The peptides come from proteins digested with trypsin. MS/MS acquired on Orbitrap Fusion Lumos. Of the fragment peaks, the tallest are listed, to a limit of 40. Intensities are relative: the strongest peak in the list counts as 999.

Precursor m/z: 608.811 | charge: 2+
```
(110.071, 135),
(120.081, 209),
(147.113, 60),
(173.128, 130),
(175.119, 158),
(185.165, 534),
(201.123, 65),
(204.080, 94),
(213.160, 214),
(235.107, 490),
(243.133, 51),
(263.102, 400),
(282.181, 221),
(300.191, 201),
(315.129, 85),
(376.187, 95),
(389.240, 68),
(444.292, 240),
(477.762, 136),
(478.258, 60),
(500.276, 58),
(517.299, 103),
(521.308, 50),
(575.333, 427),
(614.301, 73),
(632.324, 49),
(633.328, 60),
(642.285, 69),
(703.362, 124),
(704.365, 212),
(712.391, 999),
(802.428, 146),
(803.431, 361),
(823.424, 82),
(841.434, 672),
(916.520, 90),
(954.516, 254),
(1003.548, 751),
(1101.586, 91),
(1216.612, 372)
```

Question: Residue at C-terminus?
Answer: Arginine, R.

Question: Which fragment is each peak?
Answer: y1 at 175.12; y4 at 444.29; y5 at 575.33; y6 at 712.39; y7 at 841.43; y8 at 954.52; y8++ at 477.76; y9 at 1101.59; b2 at 263.10; b3 at 376.19; b5 at 642.29; y7-H2O at 823.42; a2 at 235.11; precursor at 1216.61; LE internal at 243.13; H immonium at 110.07; F immonium at 120.08

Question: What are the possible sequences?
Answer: DFLEHMAVVR [very high]

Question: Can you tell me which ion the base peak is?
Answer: m/z 712.391 is y6: the last 6 residues (HMAVVR), charge 1+.

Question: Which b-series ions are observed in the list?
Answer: b2, b3 and b5.

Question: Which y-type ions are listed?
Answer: y1, y4, y5, y6, y7, y8 and y9.

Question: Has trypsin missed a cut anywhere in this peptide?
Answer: Zero missed sites.